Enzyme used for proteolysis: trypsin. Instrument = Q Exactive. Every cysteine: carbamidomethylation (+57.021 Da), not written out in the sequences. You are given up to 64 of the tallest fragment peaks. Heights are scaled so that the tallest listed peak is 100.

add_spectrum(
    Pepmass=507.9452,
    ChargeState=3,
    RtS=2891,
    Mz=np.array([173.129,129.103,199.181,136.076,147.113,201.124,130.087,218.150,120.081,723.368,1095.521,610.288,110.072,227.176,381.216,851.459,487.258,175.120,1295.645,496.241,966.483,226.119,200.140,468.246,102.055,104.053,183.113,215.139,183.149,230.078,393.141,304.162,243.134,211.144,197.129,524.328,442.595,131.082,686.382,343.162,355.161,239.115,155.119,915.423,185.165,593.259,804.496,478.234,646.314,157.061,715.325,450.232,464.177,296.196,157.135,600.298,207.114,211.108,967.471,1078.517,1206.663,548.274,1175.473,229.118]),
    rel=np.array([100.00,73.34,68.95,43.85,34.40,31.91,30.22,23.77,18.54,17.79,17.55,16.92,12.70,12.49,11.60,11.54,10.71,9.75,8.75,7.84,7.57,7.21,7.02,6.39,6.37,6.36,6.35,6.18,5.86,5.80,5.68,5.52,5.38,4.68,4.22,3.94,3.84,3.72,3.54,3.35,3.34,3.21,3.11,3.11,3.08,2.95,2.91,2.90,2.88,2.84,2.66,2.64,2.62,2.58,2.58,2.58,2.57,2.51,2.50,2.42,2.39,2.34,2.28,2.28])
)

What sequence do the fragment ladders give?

At charge 3+, a precursor m/z of 507.9452 gives a neutral mass of 1520.814 Da.

Start at 19.018 (water plus a proton) and follow the y series from the C-terminus:
y1 147.113: +128.095 = K
y2 218.150: +71.037 = A
y3 381.216: +163.066 = Y
y4 496.241: +115.025 = D
y5 610.288: +114.047 = N
y6 723.368: +113.080 = L/I
y7 851.459: +128.091 = K
y8 966.483: +115.024 = D
y9 1095.521: +129.038 = E
y11 1295.645: +200.124 = a mass that would fit L/I + S, or T + V
Gap between the last y ion and the whole peptide (MH+): 226.18 = a mass that would fit L/I + L/I

Putting the steps together: (226.18 Da)(200.124 Da)EDKLNDYAK. This is not a full sequence. Each L may be isoleucine.

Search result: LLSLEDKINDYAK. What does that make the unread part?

226.18 = LL (calculated 226.168)
200.124 = SL (calculated 200.116)
Whole peptide: calculated 1520.809 Da, measured 1520.814.

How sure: 0.99
Peak identities: y1-H2O = 129.103; a2 = 199.181; immonium Y = 136.076; y1 = 147.113; y2-NH3 = 201.124; y1-NH3 = 130.087; y2 = 218.150; y6 = 723.368; y9 = 1095.521; y5 = 610.288; b2 = 227.176; y3 = 381.216; y7 = 851.459; y11 = 1295.645; y4 = 496.241; y8 = 966.483; y2-H2O = 200.140; immonium E = 102.055; int. LE-CO = 215.139; int. ND = 230.078; int. NDY = 393.141; int. LE = 243.134; int. IND = 343.162; y5-NH3 = 593.259; y4-H2O = 478.234; int. NDYA = 464.177; b3-H2O = 296.196; y9-NH3 = 1078.517; y9^2 = 548.274